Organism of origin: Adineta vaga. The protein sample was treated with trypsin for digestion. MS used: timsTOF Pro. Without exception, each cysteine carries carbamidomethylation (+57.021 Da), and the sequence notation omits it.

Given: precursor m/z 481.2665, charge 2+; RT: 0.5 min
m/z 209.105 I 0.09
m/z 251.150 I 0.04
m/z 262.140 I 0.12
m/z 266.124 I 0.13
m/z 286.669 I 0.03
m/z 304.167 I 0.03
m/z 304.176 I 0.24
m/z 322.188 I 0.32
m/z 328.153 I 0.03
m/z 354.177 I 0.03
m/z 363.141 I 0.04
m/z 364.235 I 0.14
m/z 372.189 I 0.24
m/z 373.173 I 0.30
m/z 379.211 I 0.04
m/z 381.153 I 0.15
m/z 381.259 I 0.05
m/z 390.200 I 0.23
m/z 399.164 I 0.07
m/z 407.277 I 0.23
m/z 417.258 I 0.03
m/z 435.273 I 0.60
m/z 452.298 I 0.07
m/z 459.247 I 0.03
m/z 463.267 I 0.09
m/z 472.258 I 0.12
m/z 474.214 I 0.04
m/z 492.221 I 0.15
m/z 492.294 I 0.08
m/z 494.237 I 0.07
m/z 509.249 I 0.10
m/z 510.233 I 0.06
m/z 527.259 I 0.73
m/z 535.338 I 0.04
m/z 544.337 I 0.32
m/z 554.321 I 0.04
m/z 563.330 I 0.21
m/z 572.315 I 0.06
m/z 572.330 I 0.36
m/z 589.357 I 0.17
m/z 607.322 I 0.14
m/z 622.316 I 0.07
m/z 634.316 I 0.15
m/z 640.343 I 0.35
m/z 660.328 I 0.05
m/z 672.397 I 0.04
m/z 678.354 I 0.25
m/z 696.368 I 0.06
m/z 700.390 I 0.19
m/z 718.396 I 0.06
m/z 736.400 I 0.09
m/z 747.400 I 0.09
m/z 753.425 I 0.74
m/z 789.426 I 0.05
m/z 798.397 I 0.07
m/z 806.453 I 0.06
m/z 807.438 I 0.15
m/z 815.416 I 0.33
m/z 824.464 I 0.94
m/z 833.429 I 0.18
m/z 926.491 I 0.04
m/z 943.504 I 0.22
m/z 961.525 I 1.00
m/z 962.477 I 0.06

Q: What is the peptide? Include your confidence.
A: HALIHQDK
Match probability: 0.99

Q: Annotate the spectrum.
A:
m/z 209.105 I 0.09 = b2
m/z 251.150 I 0.04 = internal-IH
m/z 262.140 I 0.12 = y2
m/z 266.124 I 0.13 = internal-HQ
m/z 286.669 I 0.03 = b5++
m/z 304.167 I 0.03 = unassigned
m/z 304.176 I 0.24 = b3-H2O
m/z 322.188 I 0.32 = b3
m/z 328.153 I 0.03 = unassigned
m/z 354.177 I 0.03 = unassigned
m/z 363.141 I 0.04 = unassigned
m/z 364.235 I 0.14 = internal-LIH
m/z 372.189 I 0.24 = y3-H2O
m/z 373.173 I 0.30 = y3-NH3
m/z 379.211 I 0.04 = internal-IHQ
m/z 381.153 I 0.15 = internal-HQD
m/z 381.259 I 0.05 = unassigned
m/z 390.200 I 0.23 = y3
m/z 399.164 I 0.07 = unassigned
m/z 407.277 I 0.23 = a4
m/z 417.258 I 0.03 = b4-H2O
m/z 435.273 I 0.60 = b4
m/z 452.298 I 0.07 = unassigned
m/z 459.247 I 0.03 = unassigned
m/z 463.267 I 0.09 = unassigned
m/z 472.258 I 0.12 = precursor-H2O++
m/z 474.214 I 0.04 = unassigned
m/z 492.221 I 0.15 = unassigned
m/z 492.294 I 0.08 = internal-LIHQ
m/z 494.237 I 0.07 = internal-IHQD
m/z 509.249 I 0.10 = y4-H2O
m/z 510.233 I 0.06 = y4-NH3
m/z 527.259 I 0.73 = y4
m/z 535.338 I 0.04 = unassigned
m/z 544.337 I 0.32 = a5
m/z 554.321 I 0.04 = b5-H2O
m/z 563.330 I 0.21 = unassigned
m/z 572.315 I 0.06 = unassigned
m/z 572.330 I 0.36 = b5
m/z 589.357 I 0.17 = unassigned
m/z 607.322 I 0.14 = unassigned
m/z 622.316 I 0.07 = unassigned
m/z 634.316 I 0.15 = unassigned
m/z 640.343 I 0.35 = y5
m/z 660.328 I 0.05 = unassigned
m/z 672.397 I 0.04 = a6
m/z 678.354 I 0.25 = unassigned
m/z 696.368 I 0.06 = unassigned
m/z 700.390 I 0.19 = b6
m/z 718.396 I 0.06 = unassigned
m/z 736.400 I 0.09 = y6-NH3
m/z 747.400 I 0.09 = unassigned
m/z 753.425 I 0.74 = y6
m/z 789.426 I 0.05 = unassigned
m/z 798.397 I 0.07 = b7-NH3
m/z 806.453 I 0.06 = y7-H2O
m/z 807.438 I 0.15 = y7-NH3
m/z 815.416 I 0.33 = b7
m/z 824.464 I 0.94 = y7
m/z 833.429 I 0.18 = unassigned
m/z 926.491 I 0.04 = unassigned
m/z 943.504 I 0.22 = unassigned
m/z 961.525 I 1.00 = precursor
m/z 962.477 I 0.06 = unassigned